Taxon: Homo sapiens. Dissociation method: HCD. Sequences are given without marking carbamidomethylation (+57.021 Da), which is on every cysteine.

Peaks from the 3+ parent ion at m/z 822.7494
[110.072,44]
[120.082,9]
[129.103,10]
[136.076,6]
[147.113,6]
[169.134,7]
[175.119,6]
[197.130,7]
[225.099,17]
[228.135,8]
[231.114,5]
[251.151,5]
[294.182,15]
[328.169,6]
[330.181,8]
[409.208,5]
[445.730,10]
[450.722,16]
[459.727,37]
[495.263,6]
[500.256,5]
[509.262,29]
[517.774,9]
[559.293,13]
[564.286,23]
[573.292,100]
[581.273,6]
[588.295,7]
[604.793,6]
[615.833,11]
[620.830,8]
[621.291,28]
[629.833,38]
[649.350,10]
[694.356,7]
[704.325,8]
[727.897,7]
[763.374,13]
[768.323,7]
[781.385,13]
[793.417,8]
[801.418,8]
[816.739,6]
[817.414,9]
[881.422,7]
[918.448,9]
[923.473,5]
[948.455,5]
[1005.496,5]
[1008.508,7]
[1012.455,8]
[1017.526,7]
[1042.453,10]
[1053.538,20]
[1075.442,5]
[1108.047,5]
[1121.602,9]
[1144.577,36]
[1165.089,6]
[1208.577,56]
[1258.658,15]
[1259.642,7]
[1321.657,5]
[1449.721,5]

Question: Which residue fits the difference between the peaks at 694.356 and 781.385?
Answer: Difference 87.029, in line with serine (S) (residue mass 87.032).

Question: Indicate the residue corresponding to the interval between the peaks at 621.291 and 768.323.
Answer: The two peaks differ by 147.032; this matches methionine (M) with oxidation, residue mass 147.035.

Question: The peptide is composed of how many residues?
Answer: The peptide is 21 residues long.

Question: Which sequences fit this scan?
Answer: HSINELSHVQIPVMLM(+15.99)PDDFK (98%)

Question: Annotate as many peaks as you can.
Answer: 110.072 imm H, 120.082 imm F, 129.103 y_1-H2O, 147.113 y_1, 169.134 internal-PV-CO, 197.130 internal-PV, 225.099 b_2, 228.135 internal-IN, 294.182 y_2, 328.169 internal-PVM, 409.208 y_3, 450.722 b_8-H2O²⁺, 459.727 b_8²⁺, 500.256 b_9-H2O²⁺, 509.262 b_9²⁺, 564.286 b_10-H2O²⁺, 573.292 b_10²⁺, 581.273 b_5, 588.295 internal-PVMLM(+15.99), 604.793 y_10²⁺, 620.830 b_11-H2O²⁺, 621.291 y_5, 629.833 b_11²⁺, 694.356 b_6, 704.325 y_6-CH4SO, 727.897 b_13²⁺, 763.374 b_7-H2O, 768.323 y_6, 781.385 b_7, 793.417 b_14²⁺, 801.418 precursor-CH4SO³⁺, 816.739 precursor-H2O³⁺, 817.414 y_7-CH4SO, 881.422 y_7, 918.448 b_8, 923.473 b_16²⁺, 948.455 y_8-CH4SO, 1012.455 y_8, 1017.526 b_9, 1144.577 y_10-CH4SO, 1165.089 y_20²⁺, 1208.577 y_10, 1258.658 b_11, 1321.657 y_11, 1449.721 y_12

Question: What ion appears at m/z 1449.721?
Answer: The ion y_12 gives the peak at m/z 1449.721; it corresponds to the last 12 residues (QIPVMLMPDDFK), charge 1+.

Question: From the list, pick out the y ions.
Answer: y1, y2, y3, y5, y6, y7, y8, y10, y11, y12 and y20.